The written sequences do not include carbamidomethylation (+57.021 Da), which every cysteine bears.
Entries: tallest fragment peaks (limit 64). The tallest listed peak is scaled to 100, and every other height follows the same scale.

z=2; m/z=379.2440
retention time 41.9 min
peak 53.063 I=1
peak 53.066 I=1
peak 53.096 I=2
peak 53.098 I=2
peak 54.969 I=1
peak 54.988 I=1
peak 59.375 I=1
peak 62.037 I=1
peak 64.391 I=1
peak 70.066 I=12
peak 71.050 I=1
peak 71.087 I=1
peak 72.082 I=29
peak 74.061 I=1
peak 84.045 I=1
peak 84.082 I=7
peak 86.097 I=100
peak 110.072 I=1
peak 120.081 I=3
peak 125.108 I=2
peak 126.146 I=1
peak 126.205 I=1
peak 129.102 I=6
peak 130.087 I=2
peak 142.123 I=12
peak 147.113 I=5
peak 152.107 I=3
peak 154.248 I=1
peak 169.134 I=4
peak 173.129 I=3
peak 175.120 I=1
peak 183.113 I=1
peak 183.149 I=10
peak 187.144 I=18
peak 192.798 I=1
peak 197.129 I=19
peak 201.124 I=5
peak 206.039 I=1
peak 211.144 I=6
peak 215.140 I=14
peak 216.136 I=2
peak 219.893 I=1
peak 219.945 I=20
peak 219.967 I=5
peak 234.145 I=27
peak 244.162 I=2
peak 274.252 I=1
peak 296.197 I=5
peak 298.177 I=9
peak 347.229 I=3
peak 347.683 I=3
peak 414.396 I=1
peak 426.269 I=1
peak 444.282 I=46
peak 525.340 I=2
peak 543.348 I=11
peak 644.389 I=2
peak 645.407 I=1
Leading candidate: LTVPISK, 99%
Modifications: none; Formula: C35H64N8O10; Calculated monoisotopic mass: 756.4745 Da; Mass error: -1.4 ppm; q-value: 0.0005; Protein: Bent, isoform F (bt, D1YSG0); Taxon: Drosophila melanogaster; Residues the ladder does not order: L1-T2
Labelled peaks: immonium P 70.066; immonium V 72.082; immonium T 74.061; immonium K-NH3 84.082; immonium L/I 86.097; y1-H2O 129.102; y1-NH3 130.087; y1 147.113; internal TV-CO 173.129; internal TV-H2O 183.113; internal PI-CO 183.149; a2 187.144; b2-H2O 197.129; internal TV 201.124; internal PI 211.144; b2 215.140; y2-H2O 216.136; y2 234.145; b3-H2O 296.197; internal TVP 298.177; y3 347.229; y4-H2O 426.269; y4 444.282; y5-H2O 525.340; y5 543.348

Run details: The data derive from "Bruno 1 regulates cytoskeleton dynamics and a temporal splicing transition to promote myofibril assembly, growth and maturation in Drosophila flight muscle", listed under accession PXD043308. The analysed material came from Drosophila melanogaster. Enzymatic digestion was performed using trypsin. Instrument: Q Exactive HF; fragmentation: HCD.